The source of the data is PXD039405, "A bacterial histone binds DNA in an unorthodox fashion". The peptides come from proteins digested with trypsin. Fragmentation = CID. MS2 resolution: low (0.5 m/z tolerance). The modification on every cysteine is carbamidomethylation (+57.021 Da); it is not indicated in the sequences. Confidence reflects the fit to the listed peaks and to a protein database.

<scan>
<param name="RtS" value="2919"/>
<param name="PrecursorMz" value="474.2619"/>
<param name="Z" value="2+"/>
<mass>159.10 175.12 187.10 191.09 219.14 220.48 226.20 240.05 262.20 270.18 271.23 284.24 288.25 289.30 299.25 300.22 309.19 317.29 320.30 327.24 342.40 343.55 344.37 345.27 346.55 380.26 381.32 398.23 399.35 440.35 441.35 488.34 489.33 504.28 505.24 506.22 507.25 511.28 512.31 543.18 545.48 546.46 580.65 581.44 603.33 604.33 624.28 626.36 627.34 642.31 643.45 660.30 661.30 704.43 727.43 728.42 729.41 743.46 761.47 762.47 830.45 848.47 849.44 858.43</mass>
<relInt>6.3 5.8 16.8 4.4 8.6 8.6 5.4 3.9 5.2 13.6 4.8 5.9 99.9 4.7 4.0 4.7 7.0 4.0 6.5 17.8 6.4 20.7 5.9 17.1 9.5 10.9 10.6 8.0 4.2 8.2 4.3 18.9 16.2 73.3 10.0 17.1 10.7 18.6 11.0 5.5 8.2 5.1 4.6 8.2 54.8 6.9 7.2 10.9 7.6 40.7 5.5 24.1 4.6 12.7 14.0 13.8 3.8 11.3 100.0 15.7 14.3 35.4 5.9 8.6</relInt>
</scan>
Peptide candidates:
#1 VSGTVTDIR, 99%
Calculated mass: 946.5084 Da | Precursor mass error: +0.9 ppm | Intensity explained: 63% | Backbone bonds with an ion: 7 of 8 | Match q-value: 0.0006 | From protein: Esterase (B9G79_14775, A0A1Z3NB82) | Neutral mass: 946.509 Da
Peak assignments: 175.12 y(1); 288.25 y(2); 504.28 y(4); 603.33 y(5); 704.43 y(6); 761.47 y(7); 848.47 y(8); 187.10 b(2); 345.27 b(4); 660.30 b(7); 270.18 y(2)-H2O; 743.46 y(7)-H2O; 830.45 y(8)-H2O; 226.20 b(3)-H2O; 327.24 b(4)-H2O; 642.31 b(7)-H2O; 159.10 a(2); 317.29 a(4); 505.24 y(4) isotope; 604.33 y(5) isotope; 643.45 b(7)-H2O isotope; 661.30 b(7) isotope; 762.47 y(7) isotope; 849.44 y(8) isotope